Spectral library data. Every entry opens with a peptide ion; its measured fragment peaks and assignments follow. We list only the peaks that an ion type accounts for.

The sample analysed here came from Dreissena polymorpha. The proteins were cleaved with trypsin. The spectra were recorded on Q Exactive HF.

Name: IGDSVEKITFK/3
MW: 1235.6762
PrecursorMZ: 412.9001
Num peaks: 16
86.10 100 imm(L/I)
120.08 25 imm(F)
129.10 58 y1-H2O
130.09 12 y1-NH3
147.11 18 y1
171.11 2 b2
197.13 2 IT-H2O internal
215.14 2 IT internal
242.08 2 GDS-H2O internal
260.09 3 GDS internal
294.18 3 y2
395.23 3 y3
476.28 3 y8^2+
508.31 2 y4
562.30 3 y10^2+
765.45 8 y6
How sure: very high